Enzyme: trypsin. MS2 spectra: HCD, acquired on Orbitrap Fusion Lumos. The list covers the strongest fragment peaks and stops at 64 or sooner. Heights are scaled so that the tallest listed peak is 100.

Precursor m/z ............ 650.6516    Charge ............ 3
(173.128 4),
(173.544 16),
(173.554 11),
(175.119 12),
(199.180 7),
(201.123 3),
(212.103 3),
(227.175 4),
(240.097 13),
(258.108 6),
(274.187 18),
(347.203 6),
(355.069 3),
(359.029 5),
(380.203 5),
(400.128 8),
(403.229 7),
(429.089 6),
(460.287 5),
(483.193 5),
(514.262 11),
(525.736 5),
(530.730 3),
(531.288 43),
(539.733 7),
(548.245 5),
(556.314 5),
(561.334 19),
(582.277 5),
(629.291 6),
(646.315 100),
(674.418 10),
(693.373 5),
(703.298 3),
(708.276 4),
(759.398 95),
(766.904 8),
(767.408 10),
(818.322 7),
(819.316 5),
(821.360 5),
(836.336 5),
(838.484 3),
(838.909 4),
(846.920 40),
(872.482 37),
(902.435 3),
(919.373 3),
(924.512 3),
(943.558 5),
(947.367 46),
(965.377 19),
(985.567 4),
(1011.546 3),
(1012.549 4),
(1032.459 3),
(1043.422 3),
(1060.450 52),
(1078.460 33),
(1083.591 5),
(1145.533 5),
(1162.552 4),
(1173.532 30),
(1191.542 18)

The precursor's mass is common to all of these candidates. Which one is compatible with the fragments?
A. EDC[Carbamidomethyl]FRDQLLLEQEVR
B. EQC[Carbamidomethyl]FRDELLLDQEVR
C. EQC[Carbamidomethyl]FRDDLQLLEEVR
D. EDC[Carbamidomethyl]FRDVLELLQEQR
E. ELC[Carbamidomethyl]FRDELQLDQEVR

EQC[Carbamidomethyl]FRDELLLDQEVR, candidate B.

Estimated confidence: 0.99
Matched peaks: 175.119 = y1, 199.180 = internal LL-CO, 227.175 = internal LL, 240.097 = b2-H2O, 258.108 = b2, 274.187 = y2, 380.203 = y6²⁺, 400.128 = b3-H2O, 403.229 = y3, 483.193 = b7²⁺, 514.262 = y4-NH3, 530.730 = b8-H2O²⁺, 531.288 = y4, 539.733 = b8²⁺, 548.245 = internal FRDE, 629.291 = y5-NH3, 646.315 = y5, 693.373 = y11²⁺, 703.298 = b5-H2O, 759.398 = y6, 766.904 = y12²⁺, 767.408 = y12²⁺ iso1, 818.322 = b6-H2O, 836.336 = b6, 846.920 = y13²⁺, 872.482 = y7, 902.435 = y14-NH3²⁺, 947.367 = b7-H2O, 965.377 = b7, 985.567 = y8, 1060.450 = b8-H2O, 1078.460 = b8, 1173.532 = b9-H2O, 1191.542 = b9